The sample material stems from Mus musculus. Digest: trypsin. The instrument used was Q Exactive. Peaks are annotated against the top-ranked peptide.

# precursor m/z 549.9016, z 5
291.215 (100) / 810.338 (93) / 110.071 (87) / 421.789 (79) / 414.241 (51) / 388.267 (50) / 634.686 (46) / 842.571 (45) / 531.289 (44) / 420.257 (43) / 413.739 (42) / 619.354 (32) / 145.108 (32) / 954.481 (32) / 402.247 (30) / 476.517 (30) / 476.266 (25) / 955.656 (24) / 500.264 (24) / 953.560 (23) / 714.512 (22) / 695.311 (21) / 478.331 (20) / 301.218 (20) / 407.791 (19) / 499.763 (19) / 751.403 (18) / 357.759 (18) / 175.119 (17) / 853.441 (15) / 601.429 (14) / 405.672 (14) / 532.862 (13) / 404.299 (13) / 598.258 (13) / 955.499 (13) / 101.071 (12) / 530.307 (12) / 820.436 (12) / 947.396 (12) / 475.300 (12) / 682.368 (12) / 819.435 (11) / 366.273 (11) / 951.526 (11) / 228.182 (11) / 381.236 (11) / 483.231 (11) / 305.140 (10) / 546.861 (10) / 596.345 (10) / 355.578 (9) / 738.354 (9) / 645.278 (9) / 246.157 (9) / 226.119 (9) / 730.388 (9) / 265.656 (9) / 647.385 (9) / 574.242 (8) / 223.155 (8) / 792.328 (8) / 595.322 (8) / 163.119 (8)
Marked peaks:
y1: 291.215
y2: 420.257
y4: 619.354
b3: 601.429
b3 2+: 301.218
b4: 714.512
b4 2+: 357.759
b5: 842.571
b5 2+: 421.789
b6: 955.656
b6 2+: 478.331
b7 2+: 546.861
b13 3+: 596.345
b14 2+: 951.526
b14 3+: 634.686
y2-H2O: 402.247
y3-H2O: 530.307
y3-NH3: 531.289
y3-H2O 2+: 265.656
y5-NH3: 730.388
int(PQ): 226.119
int(PDRN): 483.231
int(PDRNPD): 695.311
immonium Q: 101.071
immonium H: 110.071
tag ion: 145.108
Plausible peptides:
- [+144.1021]-K[+144.1021]LALQLHPDRNPDDPQAQEK[+144.1021] [0.90]
Modified residues: an iTRAQ 4-plex tag on the N-terminus, an iTRAQ 4-plex tag on K1 and an iTRAQ 4-plex tag on K20; Molecular formula: C111[13C]9H197N34[15N]3O36; Theoretical neutral mass: 2744.4935 Da; Source protein: DnaJ homolog subfamily B member 11 (Dnajb11, Q99KV1); Location: 47-66; Order taken from the database: K1-A3, P8-D13, P15-Q16, A17-Q18